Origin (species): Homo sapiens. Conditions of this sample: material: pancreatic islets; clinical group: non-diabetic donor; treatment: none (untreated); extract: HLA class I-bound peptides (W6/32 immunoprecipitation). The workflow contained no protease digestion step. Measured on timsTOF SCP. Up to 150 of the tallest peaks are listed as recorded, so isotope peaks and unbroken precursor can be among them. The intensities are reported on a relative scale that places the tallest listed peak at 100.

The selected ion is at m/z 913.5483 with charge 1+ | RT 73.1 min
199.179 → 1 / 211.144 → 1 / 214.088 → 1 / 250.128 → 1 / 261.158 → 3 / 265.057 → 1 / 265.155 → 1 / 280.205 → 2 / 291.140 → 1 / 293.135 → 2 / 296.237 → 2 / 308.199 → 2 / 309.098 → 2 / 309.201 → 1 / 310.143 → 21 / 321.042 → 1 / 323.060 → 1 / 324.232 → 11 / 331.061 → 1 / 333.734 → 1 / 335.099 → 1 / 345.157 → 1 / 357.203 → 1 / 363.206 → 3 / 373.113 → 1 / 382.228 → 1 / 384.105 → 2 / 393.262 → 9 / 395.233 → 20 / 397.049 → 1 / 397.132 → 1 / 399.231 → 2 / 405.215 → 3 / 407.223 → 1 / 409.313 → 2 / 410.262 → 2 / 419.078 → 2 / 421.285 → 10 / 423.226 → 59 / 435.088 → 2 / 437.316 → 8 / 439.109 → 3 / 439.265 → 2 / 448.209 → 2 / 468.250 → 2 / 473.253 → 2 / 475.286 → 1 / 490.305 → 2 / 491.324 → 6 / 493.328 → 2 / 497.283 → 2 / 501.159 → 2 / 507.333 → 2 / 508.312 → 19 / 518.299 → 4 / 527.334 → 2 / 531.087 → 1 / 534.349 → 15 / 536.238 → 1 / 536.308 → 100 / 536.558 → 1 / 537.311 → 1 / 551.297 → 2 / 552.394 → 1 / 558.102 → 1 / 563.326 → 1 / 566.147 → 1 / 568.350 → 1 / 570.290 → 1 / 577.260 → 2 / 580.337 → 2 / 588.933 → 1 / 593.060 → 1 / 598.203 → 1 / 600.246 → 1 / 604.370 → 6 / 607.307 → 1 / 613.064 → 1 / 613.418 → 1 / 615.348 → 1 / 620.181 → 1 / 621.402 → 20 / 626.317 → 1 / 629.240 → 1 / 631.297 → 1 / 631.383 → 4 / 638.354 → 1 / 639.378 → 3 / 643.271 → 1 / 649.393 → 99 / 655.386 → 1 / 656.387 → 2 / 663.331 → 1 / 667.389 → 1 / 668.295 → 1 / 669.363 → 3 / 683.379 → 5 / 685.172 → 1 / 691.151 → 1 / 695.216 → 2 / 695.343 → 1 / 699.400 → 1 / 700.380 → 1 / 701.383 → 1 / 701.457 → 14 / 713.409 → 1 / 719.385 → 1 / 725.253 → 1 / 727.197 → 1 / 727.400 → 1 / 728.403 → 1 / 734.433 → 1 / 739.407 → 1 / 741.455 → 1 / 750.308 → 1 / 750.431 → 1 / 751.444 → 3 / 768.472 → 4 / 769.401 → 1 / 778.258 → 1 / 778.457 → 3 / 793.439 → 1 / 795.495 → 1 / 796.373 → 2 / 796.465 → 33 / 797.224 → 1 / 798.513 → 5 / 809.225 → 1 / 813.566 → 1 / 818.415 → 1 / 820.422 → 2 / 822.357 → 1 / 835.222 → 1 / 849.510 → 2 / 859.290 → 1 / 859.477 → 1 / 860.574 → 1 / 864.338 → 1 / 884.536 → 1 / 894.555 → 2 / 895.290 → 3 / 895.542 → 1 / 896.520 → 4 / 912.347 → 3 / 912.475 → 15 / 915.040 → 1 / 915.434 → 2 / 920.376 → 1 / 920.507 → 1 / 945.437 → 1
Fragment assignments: 265.155 = y2 +FV; 491.324 = y4 +II; 701.457 = y6 +PI; 798.513 = y7 +P; 310.143 = b3 +DPP; 423.226 = b4 +I; 536.308 = b5 +I; 649.393 = b6 +I; 796.465 = b7 +F; 405.215 = b4-18; 518.299 = b5-18; 631.383 = b6-18; 778.457 = b7-18; 395.233 = a4; 508.312 = a5; 621.402 = a6; 768.472 = a7; 895.542 = precursor-18; 896.520 = precursor-17; 211.144 = internal PI; 261.158 = internal IF; 308.199 = internal PPI; 324.232 = internal PII; 421.285 = internal PPII; 437.316 = internal PIII; 309.201 = internal PPI 13C; 537.311 = b5 13C
Sequence: DPPIIIFV
How sure: 99%
Competing matches: nothing close
Modified residues: none
Formula: C46H72N8O11
Error: +9.8 ppm
Share of listed intensity explained: 69%
From protein: Probable ATP-dependent RNA helicase DDX23 (DDX23, Q9BUQ8)
Precursor neutral mass: 912.541 Da
Residues whose order the peaks leave open: none